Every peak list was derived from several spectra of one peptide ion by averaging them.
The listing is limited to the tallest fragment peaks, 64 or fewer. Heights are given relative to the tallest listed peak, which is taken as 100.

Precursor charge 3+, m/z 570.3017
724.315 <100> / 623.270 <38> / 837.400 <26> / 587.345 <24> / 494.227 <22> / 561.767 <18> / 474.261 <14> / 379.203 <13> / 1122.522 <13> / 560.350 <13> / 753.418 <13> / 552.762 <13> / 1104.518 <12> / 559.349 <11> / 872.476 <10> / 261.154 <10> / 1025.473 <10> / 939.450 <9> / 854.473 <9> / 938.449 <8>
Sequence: IFVGGLPSTLTEDGFR (prob. 99%)
Molecular formula: C78H121N19O24
Theoretical neutral mass: 1707.8832 Da
Residues the ladder does not order: I1-F2, V3-G5, G14-R16
Annotated peaks: {"724.32": "y(6)", "623.27": "y(5)", "837.40": "y(7)", "587.35": "b(6)", "494.23": "y(4)", "561.77": "y(10)++", "474.26": "b(5)", "379.20": "y(3)", "1122.52": "y(10)", "753.42": "b(8)-H2O", "552.76": "y(10)-H2O++", "1104.52": "y(10)-H2O", "559.35": "a(6)", "872.48": "b(9)", "261.15": "b(2)", "1025.47": "y(9)", "854.47": "b(9)-H2O", "938.45": "y(8)"}

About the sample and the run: The sample was sourced from Zea mays. Frag. method: CID.